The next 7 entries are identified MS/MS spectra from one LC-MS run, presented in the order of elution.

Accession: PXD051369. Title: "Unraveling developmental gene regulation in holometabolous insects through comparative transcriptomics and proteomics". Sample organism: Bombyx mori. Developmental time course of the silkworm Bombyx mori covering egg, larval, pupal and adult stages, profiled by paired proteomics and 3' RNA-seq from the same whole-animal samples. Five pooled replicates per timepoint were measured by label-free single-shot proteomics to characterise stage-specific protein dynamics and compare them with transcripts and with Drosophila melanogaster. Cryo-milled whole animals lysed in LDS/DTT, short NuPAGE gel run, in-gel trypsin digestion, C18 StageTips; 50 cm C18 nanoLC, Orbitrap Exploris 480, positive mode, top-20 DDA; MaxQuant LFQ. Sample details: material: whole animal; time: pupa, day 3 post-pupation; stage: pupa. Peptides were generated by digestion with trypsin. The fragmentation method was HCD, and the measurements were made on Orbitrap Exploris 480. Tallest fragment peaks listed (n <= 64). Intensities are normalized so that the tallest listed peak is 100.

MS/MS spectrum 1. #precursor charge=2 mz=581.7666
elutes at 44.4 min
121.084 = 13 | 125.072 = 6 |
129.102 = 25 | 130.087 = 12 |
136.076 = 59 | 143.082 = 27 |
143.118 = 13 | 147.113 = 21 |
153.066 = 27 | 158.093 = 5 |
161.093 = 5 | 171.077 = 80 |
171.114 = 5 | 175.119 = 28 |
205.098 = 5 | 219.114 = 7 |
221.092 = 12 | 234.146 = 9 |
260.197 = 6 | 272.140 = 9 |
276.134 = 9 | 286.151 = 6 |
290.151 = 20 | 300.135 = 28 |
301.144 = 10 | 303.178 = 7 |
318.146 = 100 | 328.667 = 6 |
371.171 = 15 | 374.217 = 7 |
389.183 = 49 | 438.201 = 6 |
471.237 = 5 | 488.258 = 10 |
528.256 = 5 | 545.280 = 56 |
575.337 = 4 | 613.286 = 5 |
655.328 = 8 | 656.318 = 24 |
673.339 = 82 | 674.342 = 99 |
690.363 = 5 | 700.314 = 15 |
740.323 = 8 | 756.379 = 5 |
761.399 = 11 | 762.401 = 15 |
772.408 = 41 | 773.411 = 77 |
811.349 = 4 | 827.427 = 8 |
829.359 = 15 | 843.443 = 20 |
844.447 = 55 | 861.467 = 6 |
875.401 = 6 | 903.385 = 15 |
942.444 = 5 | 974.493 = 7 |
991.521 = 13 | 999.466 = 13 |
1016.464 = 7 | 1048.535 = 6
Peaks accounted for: y1 at 147.113; y2 at 234.146; y5 at 613.286; y6 at 700.314; y7 at 829.359; y8 at 942.444; y9 at 999.466; b2 at 221.092; y1-18 at 129.102; y1-17 at 130.087; y7-18 at 811.349; imm. Y at 136.076
Best hit: YGIESSYESK
ID confidence: 90%

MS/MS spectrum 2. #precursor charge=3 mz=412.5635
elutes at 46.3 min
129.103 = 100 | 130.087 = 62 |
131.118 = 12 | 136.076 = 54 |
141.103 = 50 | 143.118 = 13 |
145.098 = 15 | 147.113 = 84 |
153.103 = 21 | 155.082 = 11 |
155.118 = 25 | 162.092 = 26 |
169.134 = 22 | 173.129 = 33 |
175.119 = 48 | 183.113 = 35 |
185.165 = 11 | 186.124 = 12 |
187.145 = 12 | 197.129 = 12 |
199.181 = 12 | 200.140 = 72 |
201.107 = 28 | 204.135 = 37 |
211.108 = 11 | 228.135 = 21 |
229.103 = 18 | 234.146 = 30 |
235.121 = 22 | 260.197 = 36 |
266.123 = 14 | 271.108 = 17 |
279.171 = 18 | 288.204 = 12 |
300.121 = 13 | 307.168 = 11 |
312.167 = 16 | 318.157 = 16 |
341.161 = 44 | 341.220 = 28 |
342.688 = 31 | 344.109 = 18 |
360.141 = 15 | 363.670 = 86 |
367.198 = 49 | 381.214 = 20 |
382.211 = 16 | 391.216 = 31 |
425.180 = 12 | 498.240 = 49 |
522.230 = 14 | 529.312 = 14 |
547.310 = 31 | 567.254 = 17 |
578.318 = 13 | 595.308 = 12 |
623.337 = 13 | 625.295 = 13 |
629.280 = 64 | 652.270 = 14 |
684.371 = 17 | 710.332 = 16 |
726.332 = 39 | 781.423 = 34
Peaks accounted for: y1 at 147.113; y2 at 260.197; y5 at 547.310; y6 at 684.371; y6(2+) at 342.688; y7 at 781.423; y7(2+) at 391.216; b2 at 228.135; b3 at 341.220; y1-18 at 129.103; y1-17 at 130.087; y7-18(2+) at 382.211; b2-17 at 211.108; a2 at 200.140; internal HTGE at 425.180; internal PHTGE at 522.230
Best hit: NLINPHTGEIK
ID confidence: 99%

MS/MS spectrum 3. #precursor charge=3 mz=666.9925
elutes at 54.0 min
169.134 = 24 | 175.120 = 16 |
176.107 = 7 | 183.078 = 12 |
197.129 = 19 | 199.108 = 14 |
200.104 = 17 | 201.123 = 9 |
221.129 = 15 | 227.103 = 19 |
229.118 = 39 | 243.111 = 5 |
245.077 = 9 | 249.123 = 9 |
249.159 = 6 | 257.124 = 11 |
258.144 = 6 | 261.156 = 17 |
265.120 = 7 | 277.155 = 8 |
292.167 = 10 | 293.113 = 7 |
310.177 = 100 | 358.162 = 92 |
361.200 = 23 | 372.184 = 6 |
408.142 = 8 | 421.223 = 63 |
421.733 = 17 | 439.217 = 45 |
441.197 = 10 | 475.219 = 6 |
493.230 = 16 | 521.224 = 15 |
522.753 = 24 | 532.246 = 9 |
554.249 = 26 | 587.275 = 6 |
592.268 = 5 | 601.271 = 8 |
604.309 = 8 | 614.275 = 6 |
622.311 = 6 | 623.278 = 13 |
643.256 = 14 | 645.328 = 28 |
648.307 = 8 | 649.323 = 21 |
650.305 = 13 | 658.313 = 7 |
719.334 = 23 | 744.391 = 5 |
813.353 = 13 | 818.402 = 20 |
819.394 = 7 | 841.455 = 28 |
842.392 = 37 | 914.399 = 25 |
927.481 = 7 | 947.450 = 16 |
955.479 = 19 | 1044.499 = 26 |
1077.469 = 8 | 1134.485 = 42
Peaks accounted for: y2 at 261.156; y5 at 604.309; y6 at 719.334; y7 at 818.402; y8 at 947.450; y9 at 1044.499; y9(2+) at 522.753; b8 at 842.392; b9 at 955.479; b15(2+) at 819.394; y5-17 at 587.275; a9 at 927.481
Best hit: KAPVDESDLPEVDQNTNK
ID confidence: 90%

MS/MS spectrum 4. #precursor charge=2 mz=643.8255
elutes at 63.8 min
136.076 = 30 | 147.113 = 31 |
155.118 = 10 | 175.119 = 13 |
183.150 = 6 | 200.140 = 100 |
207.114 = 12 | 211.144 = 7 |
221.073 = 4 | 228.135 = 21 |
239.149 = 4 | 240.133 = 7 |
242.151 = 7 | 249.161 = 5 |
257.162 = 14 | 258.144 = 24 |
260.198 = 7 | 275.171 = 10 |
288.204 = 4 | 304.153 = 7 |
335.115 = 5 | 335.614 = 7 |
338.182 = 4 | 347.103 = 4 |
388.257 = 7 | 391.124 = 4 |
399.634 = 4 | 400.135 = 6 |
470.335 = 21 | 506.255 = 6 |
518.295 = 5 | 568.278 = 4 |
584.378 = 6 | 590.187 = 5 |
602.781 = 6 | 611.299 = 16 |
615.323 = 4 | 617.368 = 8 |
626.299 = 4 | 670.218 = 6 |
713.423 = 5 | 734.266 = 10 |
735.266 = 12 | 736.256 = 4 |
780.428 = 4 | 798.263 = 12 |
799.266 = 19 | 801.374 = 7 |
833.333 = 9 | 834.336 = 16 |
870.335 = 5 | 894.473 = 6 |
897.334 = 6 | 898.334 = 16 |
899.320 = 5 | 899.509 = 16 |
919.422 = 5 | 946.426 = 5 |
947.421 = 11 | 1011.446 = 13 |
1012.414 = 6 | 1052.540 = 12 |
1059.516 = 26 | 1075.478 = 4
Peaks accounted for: y1 at 175.119; y2 at 288.204; y4 at 518.295; y5 at 617.368; y6 at 780.428; y7 at 894.473; y9 at 1052.540; a2 at 207.114; imm. Y at 136.076
Best hit: AYGTNYVETLR
ID confidence: 90%

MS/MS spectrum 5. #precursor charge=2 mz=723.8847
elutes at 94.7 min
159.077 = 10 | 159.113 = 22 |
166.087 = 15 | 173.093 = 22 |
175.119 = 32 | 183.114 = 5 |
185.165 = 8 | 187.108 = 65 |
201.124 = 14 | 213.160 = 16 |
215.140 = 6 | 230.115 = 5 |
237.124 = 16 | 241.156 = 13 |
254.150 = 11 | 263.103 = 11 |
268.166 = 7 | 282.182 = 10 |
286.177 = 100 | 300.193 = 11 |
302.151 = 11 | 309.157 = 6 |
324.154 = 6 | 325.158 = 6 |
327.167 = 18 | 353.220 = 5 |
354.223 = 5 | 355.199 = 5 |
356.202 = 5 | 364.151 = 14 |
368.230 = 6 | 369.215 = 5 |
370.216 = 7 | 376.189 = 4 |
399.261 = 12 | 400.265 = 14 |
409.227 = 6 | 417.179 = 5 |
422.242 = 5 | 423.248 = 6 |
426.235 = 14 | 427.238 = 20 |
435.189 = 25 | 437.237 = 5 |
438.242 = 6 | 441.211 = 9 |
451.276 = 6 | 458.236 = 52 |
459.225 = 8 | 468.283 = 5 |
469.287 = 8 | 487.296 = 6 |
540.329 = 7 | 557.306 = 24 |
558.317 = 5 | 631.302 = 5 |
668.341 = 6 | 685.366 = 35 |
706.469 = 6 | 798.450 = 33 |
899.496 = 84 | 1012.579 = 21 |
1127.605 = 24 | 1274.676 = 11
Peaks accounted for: y1 at 175.119; y4 at 458.236; y5 at 557.306; y6 at 685.366; y7 at 798.450; y8 at 899.496; y9 at 1012.579; y10 at 1127.605; y11 at 1274.676; b2 at 173.093; b4 at 435.189; y4-17 at 441.211; y6-17 at 668.341; b3-18 at 302.151; b4-18 at 417.179; internal IT at 215.140; internal FD at 263.103; internal VPA at 268.166; internal TFD at 364.151; internal FDI at 376.189
Best hit: ATFDITLQVPADR
ID confidence: 99%

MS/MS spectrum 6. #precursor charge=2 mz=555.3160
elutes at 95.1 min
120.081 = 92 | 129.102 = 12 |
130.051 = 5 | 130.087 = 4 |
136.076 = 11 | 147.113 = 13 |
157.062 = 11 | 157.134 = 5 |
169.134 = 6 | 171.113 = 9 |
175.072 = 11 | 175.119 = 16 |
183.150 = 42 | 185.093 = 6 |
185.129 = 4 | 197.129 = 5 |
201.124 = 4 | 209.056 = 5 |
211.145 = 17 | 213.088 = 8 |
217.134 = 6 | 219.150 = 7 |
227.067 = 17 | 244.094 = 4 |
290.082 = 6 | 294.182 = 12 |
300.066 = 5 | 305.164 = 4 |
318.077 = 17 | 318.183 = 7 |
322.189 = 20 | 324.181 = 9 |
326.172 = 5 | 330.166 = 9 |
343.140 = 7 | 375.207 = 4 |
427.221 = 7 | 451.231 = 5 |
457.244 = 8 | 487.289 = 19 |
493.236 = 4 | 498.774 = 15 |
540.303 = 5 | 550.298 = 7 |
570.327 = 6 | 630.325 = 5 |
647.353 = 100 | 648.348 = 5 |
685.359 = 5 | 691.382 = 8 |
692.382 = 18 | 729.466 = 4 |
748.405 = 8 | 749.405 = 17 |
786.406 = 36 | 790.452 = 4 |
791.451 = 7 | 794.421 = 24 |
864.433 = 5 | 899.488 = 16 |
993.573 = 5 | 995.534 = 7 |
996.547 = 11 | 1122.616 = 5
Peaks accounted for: y1 at 147.113; y2 at 294.182; y3 at 457.244; y4 at 570.327; y5 at 685.359; y6 at 786.406; y7 at 899.488; y8 at 996.547; y8(2+) at 498.774; b2 at 211.145; b5 at 540.303; y1-18 at 129.102; y1-17 at 130.087; a2 at 183.150; internal ITD at 330.166; internal PITD at 427.221; imm. F at 120.081; imm. Y at 136.076
Best hit: LPITDIYFK
ID confidence: 99%
Probably mixed in: IGFVGFPSVGK, charge 2, m/z 554.31; its peaks: b2 at 171.113; b3 at 318.183; y5 at 487.289; y7 at 691.382; y8 at 790.452

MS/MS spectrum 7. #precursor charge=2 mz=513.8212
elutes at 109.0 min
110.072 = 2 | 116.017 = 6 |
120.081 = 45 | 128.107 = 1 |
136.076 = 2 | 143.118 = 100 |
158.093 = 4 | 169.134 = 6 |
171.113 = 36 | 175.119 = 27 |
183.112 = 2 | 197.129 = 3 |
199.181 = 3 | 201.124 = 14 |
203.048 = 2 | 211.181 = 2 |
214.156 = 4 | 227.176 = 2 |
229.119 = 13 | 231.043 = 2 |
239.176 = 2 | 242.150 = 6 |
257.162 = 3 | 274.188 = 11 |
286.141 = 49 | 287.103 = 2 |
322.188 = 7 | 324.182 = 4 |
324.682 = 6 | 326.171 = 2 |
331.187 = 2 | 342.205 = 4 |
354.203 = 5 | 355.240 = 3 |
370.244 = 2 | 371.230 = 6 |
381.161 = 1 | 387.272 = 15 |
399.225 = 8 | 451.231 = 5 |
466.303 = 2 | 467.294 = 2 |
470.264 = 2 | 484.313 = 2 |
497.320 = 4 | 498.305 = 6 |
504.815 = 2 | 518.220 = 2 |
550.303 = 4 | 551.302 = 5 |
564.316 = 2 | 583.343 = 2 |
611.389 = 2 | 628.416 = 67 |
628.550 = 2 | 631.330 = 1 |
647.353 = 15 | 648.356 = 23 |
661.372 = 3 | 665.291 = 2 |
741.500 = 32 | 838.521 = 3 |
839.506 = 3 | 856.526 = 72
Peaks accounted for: y1 at 175.119; y2 at 274.188; y3 at 387.272; y5 at 628.416; y6 at 741.500; y7 at 856.526; b2 at 171.113; b3 at 286.141; b4 at 399.225; y1-17 at 158.093; y2-17 at 257.162; y3-17 at 370.244; y4-18 at 497.320; y4-17 at 498.305; y5-17 at 611.389; y7-18 at 838.521; y7-17 at 839.506; a2 at 143.118; a4 at 371.230; precursor-18(2+) at 504.815; internal LL-28 at 199.181; internal LD-28 at 201.124; internal LQ-28 at 214.156; internal LL at 227.176; internal LD at 229.119; internal LQ at 242.150; internal LDL at 342.205; internal DLLQ at 470.264
Best hit: GLDLLQLVR
ID confidence: 99%